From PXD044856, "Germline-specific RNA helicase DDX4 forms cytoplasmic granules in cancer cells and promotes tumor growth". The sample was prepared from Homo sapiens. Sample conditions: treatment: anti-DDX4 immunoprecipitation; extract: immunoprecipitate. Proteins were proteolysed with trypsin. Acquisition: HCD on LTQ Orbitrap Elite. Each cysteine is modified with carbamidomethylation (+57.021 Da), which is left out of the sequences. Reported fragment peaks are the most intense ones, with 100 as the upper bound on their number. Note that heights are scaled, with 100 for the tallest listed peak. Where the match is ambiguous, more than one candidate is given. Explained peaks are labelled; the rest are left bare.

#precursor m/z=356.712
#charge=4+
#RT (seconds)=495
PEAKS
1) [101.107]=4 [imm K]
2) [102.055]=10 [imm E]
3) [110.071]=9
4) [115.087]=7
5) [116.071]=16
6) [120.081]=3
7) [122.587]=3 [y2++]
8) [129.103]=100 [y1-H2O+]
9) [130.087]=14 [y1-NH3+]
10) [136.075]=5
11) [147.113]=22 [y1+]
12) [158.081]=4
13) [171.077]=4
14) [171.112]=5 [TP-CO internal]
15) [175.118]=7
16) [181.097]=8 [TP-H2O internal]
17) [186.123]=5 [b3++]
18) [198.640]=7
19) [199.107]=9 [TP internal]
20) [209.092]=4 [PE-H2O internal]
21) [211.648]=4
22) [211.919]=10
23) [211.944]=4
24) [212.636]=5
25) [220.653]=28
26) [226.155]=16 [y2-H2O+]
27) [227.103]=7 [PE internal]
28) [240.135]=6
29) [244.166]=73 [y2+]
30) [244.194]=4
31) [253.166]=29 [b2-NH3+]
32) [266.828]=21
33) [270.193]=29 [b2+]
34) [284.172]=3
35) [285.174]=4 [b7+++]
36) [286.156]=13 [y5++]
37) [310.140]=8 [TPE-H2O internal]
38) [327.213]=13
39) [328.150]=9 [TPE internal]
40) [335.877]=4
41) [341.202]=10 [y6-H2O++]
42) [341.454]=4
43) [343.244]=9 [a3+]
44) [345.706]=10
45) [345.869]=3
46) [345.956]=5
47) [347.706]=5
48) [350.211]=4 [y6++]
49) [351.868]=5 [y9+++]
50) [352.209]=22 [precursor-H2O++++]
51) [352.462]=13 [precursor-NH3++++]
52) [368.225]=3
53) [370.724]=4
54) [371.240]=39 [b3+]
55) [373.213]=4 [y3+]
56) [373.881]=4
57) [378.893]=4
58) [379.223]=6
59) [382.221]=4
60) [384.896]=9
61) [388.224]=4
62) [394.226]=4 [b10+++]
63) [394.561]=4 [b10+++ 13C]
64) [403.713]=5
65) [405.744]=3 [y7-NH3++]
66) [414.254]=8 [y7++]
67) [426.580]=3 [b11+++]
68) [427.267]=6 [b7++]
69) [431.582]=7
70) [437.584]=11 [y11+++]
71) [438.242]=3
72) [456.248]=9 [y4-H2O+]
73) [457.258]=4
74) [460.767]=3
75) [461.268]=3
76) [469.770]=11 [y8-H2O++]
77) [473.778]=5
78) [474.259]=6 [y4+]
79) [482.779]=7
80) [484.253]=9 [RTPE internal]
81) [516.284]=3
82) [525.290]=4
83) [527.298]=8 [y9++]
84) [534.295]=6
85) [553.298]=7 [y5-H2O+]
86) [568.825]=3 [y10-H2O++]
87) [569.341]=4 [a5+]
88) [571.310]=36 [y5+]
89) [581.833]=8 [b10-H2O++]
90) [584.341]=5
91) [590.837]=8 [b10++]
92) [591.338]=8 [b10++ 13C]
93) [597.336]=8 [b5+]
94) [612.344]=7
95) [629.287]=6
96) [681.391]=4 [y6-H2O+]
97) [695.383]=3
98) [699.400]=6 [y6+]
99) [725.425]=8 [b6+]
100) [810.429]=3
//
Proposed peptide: IRTPEKKPTEPK, 0.99
Modifications: none
Molecular formula: C63H110N18O19
Monoisotopic mass: 1422.8195 Da
Explained intensity: 68%
Taxon: Homo sapiens
Order not shown by the fragments: P4-E5